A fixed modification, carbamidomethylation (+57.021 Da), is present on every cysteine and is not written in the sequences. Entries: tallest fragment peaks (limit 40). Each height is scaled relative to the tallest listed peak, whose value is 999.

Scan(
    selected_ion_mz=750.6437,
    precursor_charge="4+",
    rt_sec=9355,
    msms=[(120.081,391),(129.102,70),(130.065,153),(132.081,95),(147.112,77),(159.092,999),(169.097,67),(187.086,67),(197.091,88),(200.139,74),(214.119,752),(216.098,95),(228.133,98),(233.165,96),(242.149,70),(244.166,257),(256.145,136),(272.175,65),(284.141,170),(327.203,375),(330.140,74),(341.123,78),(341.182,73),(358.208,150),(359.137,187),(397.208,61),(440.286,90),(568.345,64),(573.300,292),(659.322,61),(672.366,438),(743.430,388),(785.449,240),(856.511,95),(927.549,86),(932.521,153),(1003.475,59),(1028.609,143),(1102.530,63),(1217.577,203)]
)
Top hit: VNILQPGPGVGGHCIAVDPWFIVSQNPK [90%]
Formula: C137H211N37O37S | Monoisotopic mass: 2998.5487 Da | Mass error: -1.0 ppm | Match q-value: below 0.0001 | Protein match: UDP-N-acetyl-D-mannosamine dehydrogenase (rffD, B4F1W0) | Organism: Proteus mirabilis | Measured neutral mass: 2998.546 Da | Order not fixed by the main ion series: V1-N2, P6-W20, S24-Q25
Peaks accounted for:
159.09	imm(W)
214.12	b2
672.37	y6
120.08	imm(F)
327.20	b3
573.30	y5
244.17	y2
785.45	y7
284.14	internal PW
932.52	y8
358.21	y3
256.15	internal PW-CO
228.13	internal NI
216.10	internal SQ
440.29	b4
197.09	b2-NH3
147.11	y1
330.14	internal SQN
200.14	internal NI-CO
341.18	y3-NH3
129.10	y1-H2O
242.15	internal LQ
568.35	b5
Another precursor seems to contribute: GDWLTALPEGLSLK [z=2] - b3 359.14, y7 743.43, y8 856.51, y9 927.55

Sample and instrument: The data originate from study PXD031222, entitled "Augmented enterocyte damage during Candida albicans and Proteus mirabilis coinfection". The study's record names Candida albicans and Proteus mirabilis HI4320. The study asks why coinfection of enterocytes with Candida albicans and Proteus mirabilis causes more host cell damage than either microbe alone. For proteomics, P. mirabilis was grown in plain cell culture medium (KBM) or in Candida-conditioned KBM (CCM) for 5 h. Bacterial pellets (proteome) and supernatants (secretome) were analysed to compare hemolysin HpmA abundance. The sample: strain: HI4320; medium: KBM cell culture medium; treatment: none (unconditioned medium); time: 5 h. Peptides were produced with trypsin as the protease. Data were collected on Q Exactive HF.